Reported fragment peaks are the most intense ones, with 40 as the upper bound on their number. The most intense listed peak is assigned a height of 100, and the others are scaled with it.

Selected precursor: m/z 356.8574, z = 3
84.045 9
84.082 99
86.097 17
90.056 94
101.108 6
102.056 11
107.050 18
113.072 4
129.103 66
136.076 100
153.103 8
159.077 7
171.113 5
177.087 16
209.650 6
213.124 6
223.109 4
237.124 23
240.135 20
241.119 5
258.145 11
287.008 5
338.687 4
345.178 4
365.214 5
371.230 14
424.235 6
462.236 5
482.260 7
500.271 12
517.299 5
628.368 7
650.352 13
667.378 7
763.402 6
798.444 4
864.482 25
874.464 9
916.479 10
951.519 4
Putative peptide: KELEKTYSA [secure, 99%]
Molecular formula: C47H77N11O17; Precursor mass error: +0.4 ppm; Share of listed intensity explained: 65%; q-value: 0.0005; Source protein: Prelamin-A/C (LMNA, P02545); Location: 261-269; Organism: Homo sapiens; Neutral mass: 1067.550 Da; Order taken from the database: K1-E2
Fragment annotation:
ion	m/z
y1	90.056
y2	177.087
b2	258.145
b3	371.230
b4	500.271
b5	628.368
b6^2	365.214
y2-18	159.077
b2-18	240.135
b2-17	241.119
b4-18	482.260
b7-18	874.464
a1	101.108
imm E-18	84.045
imm K-17	84.082
imm L/I	86.097
imm E	102.056
imm Y	136.076

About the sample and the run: Sample source (organism): Homo sapiens. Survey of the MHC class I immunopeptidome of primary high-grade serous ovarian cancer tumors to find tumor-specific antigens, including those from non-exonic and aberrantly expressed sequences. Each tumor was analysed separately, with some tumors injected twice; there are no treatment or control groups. Sample conditions: material: ovarian tumor tissue; clinical group: high-grade serous ovarian carcinoma; extract: MHC class I immunoprecipitated peptides (W6/32). Sample preparation did not include digestion with a protease. The mass spectrometer used for acquisition was Q Exactive HF.